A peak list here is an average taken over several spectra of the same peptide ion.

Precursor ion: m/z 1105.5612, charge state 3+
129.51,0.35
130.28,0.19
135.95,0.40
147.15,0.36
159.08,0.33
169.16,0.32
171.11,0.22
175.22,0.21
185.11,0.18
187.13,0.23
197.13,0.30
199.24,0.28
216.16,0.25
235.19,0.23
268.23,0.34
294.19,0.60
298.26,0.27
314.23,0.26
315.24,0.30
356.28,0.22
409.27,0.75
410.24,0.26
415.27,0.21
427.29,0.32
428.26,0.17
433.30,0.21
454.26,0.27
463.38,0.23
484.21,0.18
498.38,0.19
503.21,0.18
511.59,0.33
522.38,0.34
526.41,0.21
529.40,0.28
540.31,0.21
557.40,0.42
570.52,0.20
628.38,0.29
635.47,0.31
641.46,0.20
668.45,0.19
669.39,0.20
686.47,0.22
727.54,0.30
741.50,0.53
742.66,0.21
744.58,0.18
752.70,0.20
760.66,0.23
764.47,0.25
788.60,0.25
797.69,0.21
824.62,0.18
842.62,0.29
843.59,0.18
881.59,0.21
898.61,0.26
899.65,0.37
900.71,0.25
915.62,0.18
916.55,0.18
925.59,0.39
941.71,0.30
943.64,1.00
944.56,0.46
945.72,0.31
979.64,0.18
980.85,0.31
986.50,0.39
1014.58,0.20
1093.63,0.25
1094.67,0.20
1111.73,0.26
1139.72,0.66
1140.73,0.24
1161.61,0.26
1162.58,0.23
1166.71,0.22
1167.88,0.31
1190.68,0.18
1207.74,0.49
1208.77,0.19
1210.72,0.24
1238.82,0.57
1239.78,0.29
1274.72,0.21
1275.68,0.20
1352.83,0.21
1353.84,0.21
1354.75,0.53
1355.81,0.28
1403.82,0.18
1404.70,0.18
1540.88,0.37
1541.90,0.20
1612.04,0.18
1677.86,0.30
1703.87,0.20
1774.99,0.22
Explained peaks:
y1 +K: 147.15
y2 +F: 294.19
y3 +D: 409.27
y4 +I: 522.38
y5 +L: 635.47
y6 +E: 764.47
y8 +SQ: 979.64
y9 +N: 1093.63
y10 +N: 1207.74
y11 +F: 1354.75
y13 +YW: 1703.87
b2(2+) +RI: 135.95
b3(2+) +A: 171.11
b5 +TD: 557.40
b6 +A: 628.38
b7 +I: 741.50
b8 +T: 842.62
b9 +T: 943.64
b11 +PV: 1139.72
b11(2+): 570.52
b12 +V: 1238.82
b13 +N: 1352.83
b14(2+) +T: 727.54
b16 +SA: 1612.04
b18(2+) +YW: 980.85
y10-NH3: 1190.68
b5-NH3: 540.31
b8-H2O: 824.62
b9-H2O: 925.59
b16-H2O(2+): 797.69
a5: 529.40
a9: 915.62
b20(2+) or a11: 1111.73
y12 or b15: 1540.88
b17 or y14: 1774.99
immonium W: 159.08
y3 M+1: 410.24
b7 M+1: 742.66
b8 M+1: 843.59
b9 M+1: 944.56
y9 M+1: 1094.67
b11 M+1: 1140.73
y10 M+1: 1208.77
b12 M+1: 1239.78
b13 M+1: 1353.84
y11 M+1: 1355.81
Proposed sequence: RIATDAITTPVVNTSAYWFNNSQELIDFK, 0.99
Modified residues: none
Molecular formula: C150H228N38O47
Monoisotopic mass: 3313.6619 Da
Matched intensity: 54%

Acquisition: Sample organism: Zea mays. Fragmentation = HCD. Fragment masses are of low resolution, good to about 0.5 m/z.